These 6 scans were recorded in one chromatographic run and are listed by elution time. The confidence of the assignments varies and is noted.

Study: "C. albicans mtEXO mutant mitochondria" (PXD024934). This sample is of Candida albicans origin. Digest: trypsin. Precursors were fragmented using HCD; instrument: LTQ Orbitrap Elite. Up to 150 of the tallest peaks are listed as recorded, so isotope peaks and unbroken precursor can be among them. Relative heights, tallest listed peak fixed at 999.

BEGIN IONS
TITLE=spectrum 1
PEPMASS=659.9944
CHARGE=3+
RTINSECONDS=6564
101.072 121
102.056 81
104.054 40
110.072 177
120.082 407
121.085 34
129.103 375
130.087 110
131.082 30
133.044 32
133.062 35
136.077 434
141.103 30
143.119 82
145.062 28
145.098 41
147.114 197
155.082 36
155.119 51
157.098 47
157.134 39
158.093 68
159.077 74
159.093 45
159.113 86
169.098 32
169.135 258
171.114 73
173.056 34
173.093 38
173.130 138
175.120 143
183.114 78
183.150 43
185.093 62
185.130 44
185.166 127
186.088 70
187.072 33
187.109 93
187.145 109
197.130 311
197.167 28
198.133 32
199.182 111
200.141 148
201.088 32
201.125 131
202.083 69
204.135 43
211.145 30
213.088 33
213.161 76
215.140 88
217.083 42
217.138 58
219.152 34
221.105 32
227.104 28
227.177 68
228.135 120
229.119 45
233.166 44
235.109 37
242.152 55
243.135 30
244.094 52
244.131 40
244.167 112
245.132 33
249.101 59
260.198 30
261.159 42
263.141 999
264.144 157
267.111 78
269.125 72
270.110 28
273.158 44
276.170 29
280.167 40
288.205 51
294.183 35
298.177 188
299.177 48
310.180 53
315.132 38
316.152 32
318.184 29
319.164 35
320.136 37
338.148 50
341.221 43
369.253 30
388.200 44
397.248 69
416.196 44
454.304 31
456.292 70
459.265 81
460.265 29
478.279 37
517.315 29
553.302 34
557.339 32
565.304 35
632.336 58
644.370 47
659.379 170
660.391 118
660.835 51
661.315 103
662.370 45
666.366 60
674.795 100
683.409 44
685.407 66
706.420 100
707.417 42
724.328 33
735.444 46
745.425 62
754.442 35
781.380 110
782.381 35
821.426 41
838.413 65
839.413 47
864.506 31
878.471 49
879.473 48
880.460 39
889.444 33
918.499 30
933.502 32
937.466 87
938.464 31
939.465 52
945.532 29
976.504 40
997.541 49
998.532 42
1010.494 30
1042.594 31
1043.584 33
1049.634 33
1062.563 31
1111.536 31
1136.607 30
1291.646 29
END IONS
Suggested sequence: NLADNDEYPSLIDIQTR as its M+1 isotope, 0.30; or something else, 0.70
Explained peaks: 101.072 = imm Q; 102.056 = imm E; 136.077 = imm Y; 158.093 = y1-NH3; 175.120 = y1; 200.141 = a2; 228.135 = b2; 276.170 = y2; 299.177 = b3; 517.315 = y4; 632.336 = y5; 745.425 = y6; 945.532 = y8; 1042.594 = y9

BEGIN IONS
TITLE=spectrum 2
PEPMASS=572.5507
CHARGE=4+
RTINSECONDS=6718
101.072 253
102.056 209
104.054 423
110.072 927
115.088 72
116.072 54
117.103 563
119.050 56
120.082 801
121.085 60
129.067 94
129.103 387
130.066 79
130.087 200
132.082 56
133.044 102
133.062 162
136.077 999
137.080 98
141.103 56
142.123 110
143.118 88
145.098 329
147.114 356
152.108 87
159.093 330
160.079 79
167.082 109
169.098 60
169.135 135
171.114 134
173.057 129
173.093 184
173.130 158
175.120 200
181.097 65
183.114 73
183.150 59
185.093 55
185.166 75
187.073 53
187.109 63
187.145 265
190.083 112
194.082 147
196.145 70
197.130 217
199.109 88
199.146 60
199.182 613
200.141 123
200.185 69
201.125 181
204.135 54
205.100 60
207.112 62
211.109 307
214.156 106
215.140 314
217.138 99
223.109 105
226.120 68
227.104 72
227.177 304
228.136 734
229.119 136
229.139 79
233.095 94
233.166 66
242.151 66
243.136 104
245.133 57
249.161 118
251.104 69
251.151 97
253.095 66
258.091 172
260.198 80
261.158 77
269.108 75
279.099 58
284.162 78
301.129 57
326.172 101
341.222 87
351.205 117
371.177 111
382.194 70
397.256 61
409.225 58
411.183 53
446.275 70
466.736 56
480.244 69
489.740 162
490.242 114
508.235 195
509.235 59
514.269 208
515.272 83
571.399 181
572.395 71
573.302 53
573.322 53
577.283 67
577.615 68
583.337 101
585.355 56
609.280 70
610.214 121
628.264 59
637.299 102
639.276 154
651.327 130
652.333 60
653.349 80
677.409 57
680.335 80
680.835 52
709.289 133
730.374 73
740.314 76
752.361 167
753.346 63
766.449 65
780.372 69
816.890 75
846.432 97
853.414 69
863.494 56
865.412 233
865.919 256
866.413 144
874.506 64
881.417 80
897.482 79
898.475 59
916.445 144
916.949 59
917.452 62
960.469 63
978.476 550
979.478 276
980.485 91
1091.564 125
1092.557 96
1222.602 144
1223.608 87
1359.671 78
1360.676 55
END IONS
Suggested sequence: VQLLTPC(+57.02)LHMLPTEHYGFK as its M+3 isotope, 0.99
Calculated mass: 2283.1544 Da
Taxon: Candida albicans
Explained peaks: 101.072 = imm Q; 102.056 = imm E; 104.054 = imm M; 110.072 = imm H; 120.082 = imm F; 121.085 = imm F isotope; 129.103 = y1-H2O; 130.087 = y1-NH3; 133.044 = imm C(cam); 136.077 = imm Y; 137.080 = imm Y isotope; 147.114 = y1; 171.114 = int. TP-CO; 181.097 = int. TP-H2O; 187.145 = int. LT-CO; 197.130 = int. LT-H2O; 199.109 = int. TP; 199.182 = int. LL-CO; 200.141 = a2; 200.185 = int. LL-CO isotope; 205.100 = int. GF; 211.109 = b2-NH3; 214.156 = int. QL-CO; 215.140 = int. LT; 217.138 = int. ML-CO; 227.177 = int. LL; 228.136 = b2; 229.139 = b2 isotope; 242.151 = int. QL; 245.133 = int. ML; 251.151 = int. LH; 258.091 = int. PC(+57.02); 269.108 = int. HM; 326.172 = y5²⁺; 341.222 = b3; 351.205 = y3; 371.177 = int. PC(+57.02)L; 382.194 = int. LHM; 411.183 = int. C(+57.02)LH; 489.740 = y8²⁺; 490.242 = y8²⁺ isotope; 508.235 = int. PC(+57.02)LH; 509.235 = int. PC(+57.02)LH isotope; 514.269 = y4; 515.272 = y4 isotope; 577.283 = y14³⁺; 577.615 = y14³⁺ isotope; 639.276 = int. PC(+57.02)LHM; 651.327 = y5; 652.333 = y5 isotope; 680.335 = y11²⁺; 680.835 = y11²⁺ isotope; 752.361 = int. PC(+57.02)LHML; 780.372 = y6; 816.890 = y13²⁺; 865.412 = y14²⁺; 865.919 = y14²⁺ isotope; 866.413 = y14²⁺ 2nd isotope; 881.417 = y7; 960.469 = y8-H2O; 978.476 = y8; 979.478 = y8 isotope; 980.485 = y8 2nd isotope; 1091.564 = y9; 1222.602 = y10; 1223.608 = y10 isotope; 1359.671 = y11; 1360.676 = y11 isotope

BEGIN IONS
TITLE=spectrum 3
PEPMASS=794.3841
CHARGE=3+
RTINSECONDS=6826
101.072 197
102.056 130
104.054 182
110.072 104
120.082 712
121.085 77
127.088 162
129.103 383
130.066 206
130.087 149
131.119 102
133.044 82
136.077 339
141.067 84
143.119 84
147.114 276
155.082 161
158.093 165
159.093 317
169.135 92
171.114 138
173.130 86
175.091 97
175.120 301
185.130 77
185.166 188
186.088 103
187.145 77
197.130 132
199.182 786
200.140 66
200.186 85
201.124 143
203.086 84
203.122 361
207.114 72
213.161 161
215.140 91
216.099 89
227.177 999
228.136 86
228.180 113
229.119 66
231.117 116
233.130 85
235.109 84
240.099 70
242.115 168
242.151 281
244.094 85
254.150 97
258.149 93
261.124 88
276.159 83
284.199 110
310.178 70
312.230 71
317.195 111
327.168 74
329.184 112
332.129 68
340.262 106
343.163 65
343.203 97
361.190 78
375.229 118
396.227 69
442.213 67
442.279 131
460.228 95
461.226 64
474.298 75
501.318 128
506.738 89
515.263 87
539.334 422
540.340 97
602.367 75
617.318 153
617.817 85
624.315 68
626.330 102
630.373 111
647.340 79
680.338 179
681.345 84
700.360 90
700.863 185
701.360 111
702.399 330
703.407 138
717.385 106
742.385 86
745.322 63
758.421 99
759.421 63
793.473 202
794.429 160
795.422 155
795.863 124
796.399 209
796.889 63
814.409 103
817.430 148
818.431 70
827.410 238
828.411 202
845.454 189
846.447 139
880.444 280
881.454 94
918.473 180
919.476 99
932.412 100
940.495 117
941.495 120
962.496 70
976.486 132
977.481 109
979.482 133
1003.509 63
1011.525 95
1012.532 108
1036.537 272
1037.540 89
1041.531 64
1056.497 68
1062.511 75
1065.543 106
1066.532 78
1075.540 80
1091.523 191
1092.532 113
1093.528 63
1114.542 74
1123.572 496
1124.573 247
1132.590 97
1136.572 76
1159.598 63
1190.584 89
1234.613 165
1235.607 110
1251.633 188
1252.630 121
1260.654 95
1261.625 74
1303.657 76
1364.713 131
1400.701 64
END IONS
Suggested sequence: AMEIKDDEWAVDMSQEAIAAR as its M+2 isotope, 0.90
Calculated mass: 2378.0882 Da
Taxon: Candida albicans
Explained peaks: 101.072 = imm Q; 102.056 = imm E; 104.054 = imm M; 158.093 = y1-NH3; 159.093 = imm W; 175.091 = a2; 175.120 = y1; 203.086 = b2; 317.195 = y3; 332.129 = b3; 501.318 = y5; 758.421 = y7; 759.421 = y7 isotope; 845.454 = y8; 932.412 = b8; 976.486 = y9; 977.481 = y9 isotope; 1091.523 = y10; 1092.532 = y10 isotope; 1093.528 = y10 2nd isotope; 1190.584 = y11; 1261.625 = y12

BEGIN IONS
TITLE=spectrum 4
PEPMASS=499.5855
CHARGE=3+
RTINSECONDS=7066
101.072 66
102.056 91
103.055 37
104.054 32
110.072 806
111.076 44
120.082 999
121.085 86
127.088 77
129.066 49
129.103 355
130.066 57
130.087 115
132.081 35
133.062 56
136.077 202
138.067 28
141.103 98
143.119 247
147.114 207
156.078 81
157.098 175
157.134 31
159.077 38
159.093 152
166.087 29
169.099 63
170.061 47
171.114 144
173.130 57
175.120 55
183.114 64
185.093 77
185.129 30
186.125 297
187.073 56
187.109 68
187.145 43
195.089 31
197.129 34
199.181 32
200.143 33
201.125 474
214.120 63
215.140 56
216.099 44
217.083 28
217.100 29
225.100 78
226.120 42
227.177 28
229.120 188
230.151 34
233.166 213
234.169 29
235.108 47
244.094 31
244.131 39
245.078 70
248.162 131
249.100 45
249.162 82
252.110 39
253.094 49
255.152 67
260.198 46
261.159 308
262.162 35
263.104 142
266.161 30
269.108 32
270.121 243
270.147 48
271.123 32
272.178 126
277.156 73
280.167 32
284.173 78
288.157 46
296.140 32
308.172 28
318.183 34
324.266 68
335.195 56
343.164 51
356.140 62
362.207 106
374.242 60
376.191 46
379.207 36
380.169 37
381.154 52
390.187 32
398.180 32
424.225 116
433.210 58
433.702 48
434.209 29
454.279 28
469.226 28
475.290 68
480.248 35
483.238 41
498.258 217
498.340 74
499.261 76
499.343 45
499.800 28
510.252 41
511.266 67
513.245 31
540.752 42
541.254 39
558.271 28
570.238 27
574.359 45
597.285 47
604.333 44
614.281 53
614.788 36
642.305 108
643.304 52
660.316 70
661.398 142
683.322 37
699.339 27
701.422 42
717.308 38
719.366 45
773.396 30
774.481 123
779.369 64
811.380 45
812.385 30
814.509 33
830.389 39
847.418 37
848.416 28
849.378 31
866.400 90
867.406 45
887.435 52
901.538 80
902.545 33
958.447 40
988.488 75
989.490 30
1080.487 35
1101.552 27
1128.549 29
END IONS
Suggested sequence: VGLFDVSHMLQHN, 0.99
Calculated mass: 1495.7242 Da
Taxon: Candida albicans
Specificity: one end was not made by the enzyme
Explained peaks: 101.072 = imm Q; 104.054 = imm M; 110.072 = imm H; 111.076 = imm H isotope; 120.082 = imm F; 121.085 = imm F isotope; 129.103 = a2; 133.062 = y1; 157.098 = b2; 252.110 = y2-H2O; 253.094 = y2-NH3; 270.121 = y2; 271.123 = y2 isotope; 318.183 = int. GLF; 356.140 = int. SHM; 376.191 = int. LFD; 380.169 = y3-H2O; 381.154 = y3-NH3; 390.187 = y6²⁺; 398.180 = y3; 433.210 = int. GLFD; 433.702 = y7²⁺; 469.226 = int. SHML; 483.238 = y8²⁺; 510.252 = int. HMLQ; 511.266 = y4; 540.752 = y9²⁺; 541.254 = y9²⁺ isotope; 614.281 = y10²⁺; 614.788 = y10²⁺ isotope; 642.305 = y5; 643.304 = y5 isotope; 699.339 = y12²⁺; 779.369 = y6; 849.378 = y7-NH3; 866.400 = y7; 867.406 = y7 isotope; 1080.487 = y9

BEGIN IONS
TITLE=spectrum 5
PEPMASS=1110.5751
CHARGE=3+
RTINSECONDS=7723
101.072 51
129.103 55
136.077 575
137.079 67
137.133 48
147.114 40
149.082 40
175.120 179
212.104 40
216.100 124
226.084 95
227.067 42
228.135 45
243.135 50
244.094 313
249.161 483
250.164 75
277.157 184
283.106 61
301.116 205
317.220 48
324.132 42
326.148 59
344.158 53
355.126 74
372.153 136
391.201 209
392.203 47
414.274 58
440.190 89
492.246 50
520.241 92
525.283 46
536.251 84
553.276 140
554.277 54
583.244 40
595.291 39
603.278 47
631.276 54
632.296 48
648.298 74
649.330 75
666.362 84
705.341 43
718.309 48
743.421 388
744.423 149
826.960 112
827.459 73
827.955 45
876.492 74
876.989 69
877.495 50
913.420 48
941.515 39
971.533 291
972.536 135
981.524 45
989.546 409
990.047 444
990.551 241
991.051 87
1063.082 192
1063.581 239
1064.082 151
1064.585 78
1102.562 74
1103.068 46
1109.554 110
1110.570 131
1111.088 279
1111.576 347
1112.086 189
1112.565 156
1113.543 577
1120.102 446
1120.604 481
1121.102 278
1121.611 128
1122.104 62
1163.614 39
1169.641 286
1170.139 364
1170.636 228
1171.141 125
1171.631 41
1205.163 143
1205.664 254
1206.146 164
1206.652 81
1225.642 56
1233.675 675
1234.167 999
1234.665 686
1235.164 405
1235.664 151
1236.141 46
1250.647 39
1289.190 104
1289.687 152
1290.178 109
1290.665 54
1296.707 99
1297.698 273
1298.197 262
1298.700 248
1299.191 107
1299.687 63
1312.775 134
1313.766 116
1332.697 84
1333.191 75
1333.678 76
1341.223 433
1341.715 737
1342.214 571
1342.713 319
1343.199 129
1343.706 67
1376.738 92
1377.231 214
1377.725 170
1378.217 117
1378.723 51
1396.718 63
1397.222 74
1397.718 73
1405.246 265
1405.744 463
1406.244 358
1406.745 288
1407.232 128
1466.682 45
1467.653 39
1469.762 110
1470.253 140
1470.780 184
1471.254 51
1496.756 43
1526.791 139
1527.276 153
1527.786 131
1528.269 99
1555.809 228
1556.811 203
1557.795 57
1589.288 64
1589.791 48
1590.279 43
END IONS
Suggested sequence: YINEGASQGAVNFPEVSLRPLDLDQQNVVR as its M+1 isotope, 0.99
Calculated mass: 3327.6848 Da
Taxon: Candida albicans
Explained peaks: 101.072 = imm Q; 136.077 = imm Y; 137.079 = imm Y isotope; 175.120 = y1; 216.100 = int. SQ; 226.084 = int. NE-H2O; 228.135 = int. IN; 244.094 = int. NE; 249.161 = a2; 250.164 = a2 isotope; 277.157 = b2; 283.106 = int. NEG-H2O; 301.116 = int. NEG; 344.158 = int. GASQ; 372.153 = int. DQQ; 391.201 = b3; 392.203 = b3 isotope; 492.246 = a4; 520.241 = b4; 631.276 = b6-NH3; 648.298 = b6; 718.309 = b7-NH3; 743.421 = y6; 744.423 = y6 isotope; 826.960 = y14²⁺; 827.459 = y14²⁺ isotope; 827.955 = y14²⁺ 2nd isotope; 876.492 = y15²⁺; 876.989 = y15²⁺ isotope; 877.495 = y15²⁺ 2nd isotope; 971.533 = y8; 972.536 = y8 isotope; 989.546 = y17²⁺; 990.047 = y17²⁺ isotope; 990.551 = y17²⁺ 2nd isotope; 991.051 = y17²⁺ 3rd isotope; 1063.082 = y18²⁺; 1063.581 = y18²⁺ isotope; 1064.082 = y18²⁺ 2nd isotope; 1064.585 = y18²⁺ 3rd isotope; 1120.102 = y19²⁺; 1120.604 = y19²⁺ isotope; 1121.102 = y19²⁺ 2nd isotope; 1121.611 = y19²⁺ 3rd isotope; 1169.641 = y20²⁺; 1170.139 = y20²⁺ isotope; 1170.636 = y20²⁺ 2nd isotope; 1171.141 = y20²⁺ 3rd isotope; 1205.163 = y21²⁺; 1205.664 = y21²⁺ isotope; 1233.675 = y22²⁺; 1234.167 = y22²⁺ isotope; 1234.665 = y22²⁺ 2nd isotope; 1235.164 = y22²⁺ 3rd isotope; 1236.141 = b23²⁺; 1289.190 = y23-NH3²⁺; 1289.687 = y23-NH3²⁺ isotope; 1290.178 = y23-NH3²⁺ 2nd isotope; 1296.707 = y11; 1297.698 = y23²⁺; 1298.197 = y23²⁺ isotope; 1298.700 = y23²⁺ 2nd isotope; 1332.697 = y24-NH3²⁺; 1333.191 = y24-NH3²⁺ isotope; 1341.223 = y24²⁺; 1341.715 = y24²⁺ isotope; 1342.214 = y24²⁺ 2nd isotope; 1342.713 = y24²⁺ 3rd isotope; 1376.738 = y25²⁺; 1377.231 = y25²⁺ isotope; 1377.725 = y25²⁺ 2nd isotope; 1378.217 = y25²⁺ 3rd isotope; 1396.718 = y26-NH3²⁺; 1397.222 = y26-NH3²⁺ isotope; 1397.718 = y26-NH3²⁺ 2nd isotope; 1405.246 = y26²⁺; 1405.744 = y26²⁺ isotope; 1406.244 = y26²⁺ 2nd isotope; 1406.745 = y26²⁺ 3rd isotope; 1469.762 = y27²⁺; 1470.253 = y27²⁺ isotope; 1526.791 = y28²⁺

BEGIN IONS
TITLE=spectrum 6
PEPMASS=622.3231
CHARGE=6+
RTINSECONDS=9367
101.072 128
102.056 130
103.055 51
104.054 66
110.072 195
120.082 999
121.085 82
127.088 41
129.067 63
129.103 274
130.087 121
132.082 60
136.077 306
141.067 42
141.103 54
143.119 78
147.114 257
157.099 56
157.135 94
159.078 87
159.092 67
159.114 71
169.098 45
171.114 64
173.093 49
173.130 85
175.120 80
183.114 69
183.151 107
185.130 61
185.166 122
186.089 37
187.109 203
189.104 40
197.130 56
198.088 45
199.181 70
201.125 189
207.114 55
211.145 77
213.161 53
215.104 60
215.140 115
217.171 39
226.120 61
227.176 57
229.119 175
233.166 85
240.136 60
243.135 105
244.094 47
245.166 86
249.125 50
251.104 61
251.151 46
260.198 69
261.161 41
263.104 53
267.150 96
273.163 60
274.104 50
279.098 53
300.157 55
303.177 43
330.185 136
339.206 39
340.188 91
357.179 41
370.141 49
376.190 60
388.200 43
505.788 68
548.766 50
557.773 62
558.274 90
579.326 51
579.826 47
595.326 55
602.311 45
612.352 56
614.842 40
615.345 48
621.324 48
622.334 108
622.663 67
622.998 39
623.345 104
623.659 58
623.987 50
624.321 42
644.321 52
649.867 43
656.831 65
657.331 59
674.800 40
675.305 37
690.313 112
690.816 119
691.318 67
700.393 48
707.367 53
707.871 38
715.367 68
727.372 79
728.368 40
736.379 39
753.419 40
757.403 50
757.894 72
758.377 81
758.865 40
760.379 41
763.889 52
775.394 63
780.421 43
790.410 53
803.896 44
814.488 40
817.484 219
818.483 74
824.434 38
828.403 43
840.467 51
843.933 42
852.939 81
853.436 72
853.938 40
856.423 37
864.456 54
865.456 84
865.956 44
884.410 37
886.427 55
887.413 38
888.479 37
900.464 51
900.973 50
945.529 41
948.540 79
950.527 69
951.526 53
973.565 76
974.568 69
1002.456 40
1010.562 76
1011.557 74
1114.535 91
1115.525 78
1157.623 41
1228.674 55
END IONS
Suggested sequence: LDAGMRPGSTQPLEFLDVAGGTGDIAFGLLDHAEKK as its M+2 isotope, 0.90
Calculated mass: 3725.8723 Da
Taxon: Candida albicans
Explained peaks: 101.072 = imm Q; 102.056 = imm E; 104.054 = imm M; 110.072 = imm H; 120.082 = imm F; 121.085 = imm F isotope; 129.103 = y1-H2O; 130.087 = y1-NH3; 147.114 = y1; 186.089 = int. AGG; 201.125 = a2; 229.119 = b2; 244.094 = int. DAG; 274.104 = int. TGD; 300.157 = b3; 339.206 = int. QPL; 340.188 = int. PLE; 357.179 = b4; 376.190 = int. FLD; 505.788 = y9²⁺; 548.766 = b11-H2O²⁺; 557.773 = b11²⁺; 558.274 = b11²⁺ isotope; 579.326 = y10²⁺; 579.826 = y10²⁺ isotope; 595.326 = y5-NH3; 612.352 = y5; 614.842 = y11²⁺; 615.345 = y11²⁺ isotope; 644.321 = b6; 715.367 = int. PLEFLD; 727.372 = y6; 757.403 = y14²⁺; 840.467 = y7; 900.464 = y18²⁺; 900.973 = y18²⁺ isotope; 1010.562 = y9; 1011.557 = y9 isotope; 1114.535 = b11; 1157.623 = y10; 1228.674 = y11